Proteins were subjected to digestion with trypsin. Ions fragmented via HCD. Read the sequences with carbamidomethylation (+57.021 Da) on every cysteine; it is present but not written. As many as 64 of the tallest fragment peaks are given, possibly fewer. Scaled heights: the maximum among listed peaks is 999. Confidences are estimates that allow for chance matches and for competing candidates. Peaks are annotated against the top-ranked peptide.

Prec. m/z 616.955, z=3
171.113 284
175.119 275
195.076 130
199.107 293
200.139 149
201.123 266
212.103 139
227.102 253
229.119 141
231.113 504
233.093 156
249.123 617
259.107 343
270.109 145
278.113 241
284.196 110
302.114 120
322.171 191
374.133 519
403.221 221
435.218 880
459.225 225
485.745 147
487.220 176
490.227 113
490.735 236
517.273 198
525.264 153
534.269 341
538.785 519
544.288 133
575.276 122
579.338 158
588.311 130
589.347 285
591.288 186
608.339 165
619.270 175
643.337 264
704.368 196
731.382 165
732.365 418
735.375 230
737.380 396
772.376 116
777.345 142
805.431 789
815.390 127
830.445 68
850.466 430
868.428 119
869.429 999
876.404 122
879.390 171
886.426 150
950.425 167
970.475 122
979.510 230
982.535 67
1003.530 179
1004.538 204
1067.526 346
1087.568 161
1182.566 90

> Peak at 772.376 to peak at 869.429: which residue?
Observed difference: 97.053. Matching residue: proline (P). Residue mass: 97.053.

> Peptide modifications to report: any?
Yes. On the peptide: oxidation on M13.

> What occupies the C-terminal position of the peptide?
It is arginine (R).

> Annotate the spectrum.
175.119,y1 +R
643.337,y5
322.171,y5(2+)
772.376,y6 +E
869.429,y7 +P
435.218,y7(2+)
970.475,y8 +T
485.745,y8(2+)
1067.526,y9 +P
534.269,y9(2+)
591.288,y10(2+) +N
879.390,b7
579.338,y5-CH4SO
805.431,y7-CH4SO
403.221,y7-CH4SO(2+)
1003.530,y9-CH4SO
525.264,y9-H2O(2+)
259.107,b2-H2O
374.133,b3-H2O
487.220,b4-H2O
249.123,a2
1004.538,y9-CH4SO+i

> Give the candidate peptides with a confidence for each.
- EFDLYNPTPEHAM[+15.9949]LR: 0.99
Probable co-eluting peptide: TGPEIESFNIK (2+), giving y5 608.339, y6 737.380, y7 850.466, y8 979.510